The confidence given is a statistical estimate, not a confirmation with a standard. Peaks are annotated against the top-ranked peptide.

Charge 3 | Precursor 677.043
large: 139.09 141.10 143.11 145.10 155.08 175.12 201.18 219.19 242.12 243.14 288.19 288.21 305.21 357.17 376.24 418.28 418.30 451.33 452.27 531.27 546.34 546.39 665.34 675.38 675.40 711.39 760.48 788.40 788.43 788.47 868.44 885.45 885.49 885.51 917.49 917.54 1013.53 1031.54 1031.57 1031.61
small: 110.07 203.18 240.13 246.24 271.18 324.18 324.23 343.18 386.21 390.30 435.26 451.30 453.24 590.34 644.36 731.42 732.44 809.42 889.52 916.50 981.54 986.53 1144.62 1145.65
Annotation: y1 = 175.12 | y2 = 288.21 | y6 = 644.36 | y7 = 731.42 | y8 = 788.43 | y9 = 885.49 | b1 = 418.30 | b3 = 675.40 | b4 = 788.47 | b5 = 917.54 | b6 = 1031.57 | y2-NH3 = 271.18 | y3-NH3 = 386.21 | y9-NH3 = 868.44 | y10-NH3 = 981.54 | a1 = 390.30 | intact tag = 305.21
Peptide call: [+304.2054]-IQELENLPGSLAGDLR [0.99]
Molecular formula: C81[13C]7H149N24[15N]O29 | Calculated mass: 2028.1158 Da | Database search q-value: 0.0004 | From protein: SWI/SNF related, matrix associated, actin dependent regulator of chromatin, subfamily a, member 4 (SMARCA4, A0ABI8ALK5) | Position in protein: 382-397 | Order taken from the database: Q2-E3, L11-D14

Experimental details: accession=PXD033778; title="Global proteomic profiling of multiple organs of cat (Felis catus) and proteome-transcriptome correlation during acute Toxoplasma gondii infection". The analysed material came from Felis catus. Digested with trypsin. Instrument of acquisition: TripleTOF 5600.